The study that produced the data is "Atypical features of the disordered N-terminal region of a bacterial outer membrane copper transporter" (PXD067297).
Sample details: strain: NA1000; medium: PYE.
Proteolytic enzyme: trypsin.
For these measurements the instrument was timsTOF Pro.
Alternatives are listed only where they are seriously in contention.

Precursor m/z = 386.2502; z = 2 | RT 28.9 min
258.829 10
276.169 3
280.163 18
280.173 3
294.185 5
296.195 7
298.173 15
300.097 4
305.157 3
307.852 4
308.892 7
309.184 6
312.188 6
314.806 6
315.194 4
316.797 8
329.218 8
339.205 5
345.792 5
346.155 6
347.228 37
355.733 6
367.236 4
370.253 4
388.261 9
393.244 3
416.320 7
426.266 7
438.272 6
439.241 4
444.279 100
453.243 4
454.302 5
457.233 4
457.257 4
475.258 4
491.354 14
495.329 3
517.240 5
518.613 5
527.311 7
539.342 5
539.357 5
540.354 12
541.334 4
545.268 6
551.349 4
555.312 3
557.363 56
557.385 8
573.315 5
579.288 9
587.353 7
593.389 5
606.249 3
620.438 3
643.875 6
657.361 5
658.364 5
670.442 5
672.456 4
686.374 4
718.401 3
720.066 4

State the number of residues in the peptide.
7 residues in total.

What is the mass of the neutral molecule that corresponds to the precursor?
That works out to 770.486 Da: (m/z − 1.00728) × 2.

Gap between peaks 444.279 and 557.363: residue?
Peak-to-peak difference 113.084; matches leucine or isoleucine (L/I), residue mass 113.084.

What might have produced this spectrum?
TLLPTVK
Conf.: fairly confident
Runners-up: none in contention

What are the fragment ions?
y3 (347.228), y4 (444.279), y5 (557.363), y6 (670.442), y3-H2O (329.218), y4-H2O (426.266), y5-H2O (539.357)

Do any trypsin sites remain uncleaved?
None present.

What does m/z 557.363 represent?
Assignment for m/z 557.363: y5, i.e. the last 5 residues (LPTVK), charge 1+.